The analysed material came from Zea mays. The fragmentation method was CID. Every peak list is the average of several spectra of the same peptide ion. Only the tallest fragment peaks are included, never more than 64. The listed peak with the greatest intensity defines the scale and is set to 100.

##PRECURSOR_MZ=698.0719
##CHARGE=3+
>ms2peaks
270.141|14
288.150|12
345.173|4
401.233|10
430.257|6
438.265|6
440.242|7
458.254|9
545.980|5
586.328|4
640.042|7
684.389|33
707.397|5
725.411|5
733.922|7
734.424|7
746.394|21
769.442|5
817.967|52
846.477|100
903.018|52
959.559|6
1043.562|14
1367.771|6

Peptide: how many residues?
Peptide length = 21 residues.

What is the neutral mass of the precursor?
The calculation (m/z − 1.00728) × 3 returns 2091.194 Da.

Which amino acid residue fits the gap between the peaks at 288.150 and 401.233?
Peak-to-peak difference 113.083; matches leucine or isoleucine (L/I), residue mass 113.084.

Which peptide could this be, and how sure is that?
SSILGPAVPVKPTVPSLSTNK
Estimated probability: 0.99
Runners-up: none

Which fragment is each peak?
270.141 b3-H2O
288.150 b3
345.173 y3-NH3
401.233 b4
430.257 a5
440.242 b5-H2O
458.254 b5
586.328 y11 2+
640.042 y19 3+
684.389 y13 2+
707.397 b8-H2O
725.411 b8
733.922 y14 2+
734.424 y14 2+ M+1
746.394 y7
769.442 y15 2+
817.967 y16 2+
846.477 y17 2+
903.018 y18 2+
959.559 y19 2+
1043.562 y10
1367.771 y13